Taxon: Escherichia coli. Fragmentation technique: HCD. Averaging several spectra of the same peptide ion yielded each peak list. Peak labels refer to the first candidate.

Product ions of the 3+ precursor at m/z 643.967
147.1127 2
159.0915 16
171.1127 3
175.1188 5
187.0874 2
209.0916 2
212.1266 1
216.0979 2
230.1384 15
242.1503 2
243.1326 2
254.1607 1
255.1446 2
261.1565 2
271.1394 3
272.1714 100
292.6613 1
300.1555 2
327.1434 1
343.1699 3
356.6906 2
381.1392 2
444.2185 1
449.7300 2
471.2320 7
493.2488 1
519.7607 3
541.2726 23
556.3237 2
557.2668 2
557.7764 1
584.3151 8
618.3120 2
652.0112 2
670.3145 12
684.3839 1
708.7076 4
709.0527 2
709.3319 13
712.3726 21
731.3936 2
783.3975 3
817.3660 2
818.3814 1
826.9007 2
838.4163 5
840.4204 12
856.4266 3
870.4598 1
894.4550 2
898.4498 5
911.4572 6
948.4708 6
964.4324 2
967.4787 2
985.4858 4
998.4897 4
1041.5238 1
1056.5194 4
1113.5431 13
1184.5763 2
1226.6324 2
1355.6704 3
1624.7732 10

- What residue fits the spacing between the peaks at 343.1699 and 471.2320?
  The gap equals 128.0621 and corresponds to glutamine (Q), which has a residue mass of 128.0586.

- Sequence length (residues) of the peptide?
  Residues: 17.

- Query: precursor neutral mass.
  Computed: 1928.879 Da. Method: (m/z − 1.00728) × 3.

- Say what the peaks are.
  175.1188 y1, 272.1714 y2, 444.2185 y4, 541.2726 y5, 271.1394 y5^2, 670.3145 y6, 783.3975 y7, 840.4204 y8, 911.4572 y9, 998.4897 y10, 1184.5763 y11, 343.1699 b3, 471.2320 b4, 254.1607 y2-H2O, 255.1446 y2-NH3, 171.1127 int(GI), 216.0979 int(SAG), 242.1503 int(AGI), 243.1326 int(IE), 300.1555 int(GIE), 159.0915 imm(W)

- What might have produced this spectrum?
  RADQM[+15.9949]QWSAGIEPGDPR
Chance of being right: 0.98

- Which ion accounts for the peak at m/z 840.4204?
  Ion y8 is the peak at m/z 840.4204: the last 8 residues (GIEPGDPR), charge 1+.

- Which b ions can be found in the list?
  b3 and b4.

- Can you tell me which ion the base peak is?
  m/z 272.1714: y2, the last 2 residues (PR), charge 1+.